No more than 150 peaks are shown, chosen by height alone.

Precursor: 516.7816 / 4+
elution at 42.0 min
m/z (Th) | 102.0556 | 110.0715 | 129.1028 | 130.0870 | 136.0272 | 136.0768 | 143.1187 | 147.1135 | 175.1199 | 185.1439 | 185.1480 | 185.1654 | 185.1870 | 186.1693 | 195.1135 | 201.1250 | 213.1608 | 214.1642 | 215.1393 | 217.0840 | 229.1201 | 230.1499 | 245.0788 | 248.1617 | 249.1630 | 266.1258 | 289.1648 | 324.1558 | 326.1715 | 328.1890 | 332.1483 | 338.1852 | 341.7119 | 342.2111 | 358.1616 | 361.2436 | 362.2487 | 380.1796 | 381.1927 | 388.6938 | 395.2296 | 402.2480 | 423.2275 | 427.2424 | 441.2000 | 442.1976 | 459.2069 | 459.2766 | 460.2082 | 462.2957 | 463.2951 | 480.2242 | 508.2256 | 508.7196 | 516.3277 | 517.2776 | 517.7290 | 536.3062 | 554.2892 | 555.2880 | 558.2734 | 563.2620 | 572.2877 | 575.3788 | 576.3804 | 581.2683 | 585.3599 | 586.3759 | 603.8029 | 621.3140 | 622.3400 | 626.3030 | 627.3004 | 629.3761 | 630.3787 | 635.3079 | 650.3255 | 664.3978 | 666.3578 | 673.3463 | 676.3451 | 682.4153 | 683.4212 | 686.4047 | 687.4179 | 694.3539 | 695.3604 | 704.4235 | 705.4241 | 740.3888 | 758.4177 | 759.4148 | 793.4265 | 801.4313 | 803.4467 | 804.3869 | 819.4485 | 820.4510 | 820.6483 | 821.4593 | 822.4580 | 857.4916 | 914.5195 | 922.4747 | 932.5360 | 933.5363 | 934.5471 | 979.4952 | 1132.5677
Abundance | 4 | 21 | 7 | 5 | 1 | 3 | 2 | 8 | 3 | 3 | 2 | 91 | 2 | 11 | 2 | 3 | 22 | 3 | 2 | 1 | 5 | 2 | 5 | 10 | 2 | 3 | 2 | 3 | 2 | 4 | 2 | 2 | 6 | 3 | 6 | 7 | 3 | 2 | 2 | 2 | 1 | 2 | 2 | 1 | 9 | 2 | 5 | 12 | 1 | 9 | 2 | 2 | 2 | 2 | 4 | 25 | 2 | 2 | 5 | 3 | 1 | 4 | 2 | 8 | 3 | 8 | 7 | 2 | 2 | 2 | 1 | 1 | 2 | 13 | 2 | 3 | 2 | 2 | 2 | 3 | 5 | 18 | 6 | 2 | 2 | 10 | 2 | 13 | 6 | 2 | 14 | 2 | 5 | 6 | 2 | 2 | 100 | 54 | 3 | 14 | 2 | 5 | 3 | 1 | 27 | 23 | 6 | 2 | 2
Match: KDHM(ox)YLQLSHLPPEVLK, 90%
PTMs: oxidation on M4 | Monoisotopic mass: 2063.0874 Da | Intensity explained: 14% | Bonds covered: 8 of 16 | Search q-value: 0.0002 | Protein match: Succinate dehydrogenase [ubiquinone] flavoprotein subunit, mitochondrial (SDH1, Q00711) | Residues: 352-368 | Stretches of unproven order: K1-H3, M4-Y5, Q7-S9, P13-L16
Identified fragments: imm(E) = 102.06; imm(H) = 110.07; y1-H2O = 129.10; y1-NH3 = 130.09; imm(Y) = 136.08; y1 = 147.11; y6²⁺ = 341.71; y6²⁺ 13C = 342.21; b3 = 381.19; b9-NH3²⁺ = 558.27; y5 = 585.36; b10-H2O²⁺ = 626.30; b10²⁺ = 635.31; y6-H2O = 664.40; y6 = 682.42; y6 13C = 683.42; y12²⁺ = 687.42; b12²⁺ = 740.39; b6 = 804.39; b9 = 1132.57
Another precursor seems to contribute: HQVDTIVEGIGLNR (3+), giving y1 = 175.12; b2 = 266.13; y2 = 289.16; y3 = 402.25; b4 = 480.22; b5 = 581.27; y6 = 629.38; b6 = 694.35; y7 = 758.42; b7 = 793.43; y8 = 857.49; b8 = 922.47; b9 = 979.50

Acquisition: Biological source: Saccharomyces cerevisiae. Recorded for this sample: material: mitochondria; genotype: wild type; method: Orbitrap Exploris 480, DDA positive mode. Protein cleavage by trypsin. For these spectra the fragmentation method was HCD.